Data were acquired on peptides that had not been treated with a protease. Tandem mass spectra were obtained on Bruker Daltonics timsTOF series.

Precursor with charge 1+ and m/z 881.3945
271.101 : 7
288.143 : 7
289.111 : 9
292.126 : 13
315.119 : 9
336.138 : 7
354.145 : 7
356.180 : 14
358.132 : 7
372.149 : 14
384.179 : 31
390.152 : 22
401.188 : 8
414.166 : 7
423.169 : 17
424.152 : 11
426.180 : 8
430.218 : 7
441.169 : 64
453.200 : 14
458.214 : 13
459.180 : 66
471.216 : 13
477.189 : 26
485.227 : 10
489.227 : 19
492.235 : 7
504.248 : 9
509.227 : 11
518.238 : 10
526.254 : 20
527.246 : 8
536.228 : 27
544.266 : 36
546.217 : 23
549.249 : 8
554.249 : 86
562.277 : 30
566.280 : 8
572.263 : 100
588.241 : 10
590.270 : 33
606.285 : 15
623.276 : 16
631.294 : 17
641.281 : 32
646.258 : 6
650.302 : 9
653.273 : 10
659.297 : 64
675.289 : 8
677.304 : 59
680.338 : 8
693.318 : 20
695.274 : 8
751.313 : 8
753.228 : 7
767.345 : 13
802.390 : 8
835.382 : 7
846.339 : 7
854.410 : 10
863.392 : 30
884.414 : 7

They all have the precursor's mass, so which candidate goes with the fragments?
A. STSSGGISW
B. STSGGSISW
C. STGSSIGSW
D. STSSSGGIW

B. Per candidate, the matched b and y ions number 6 for A, 9 for B, 5 for C and 3 for D.

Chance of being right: 98%
Ion assignments:
289.111  internal SGGS
292.126  y2
315.119  b4-H2O
372.149  b5-H2O
390.152  b5
459.180  b6-H2O
477.189  b6
492.235  y4
549.249  y5
562.277  a7
572.263  b7-H2O
590.270  b7
606.285  y6
659.297  b8-H2O
675.289  y7-H2O
677.304  b8
693.318  y7
863.392  prec-H2O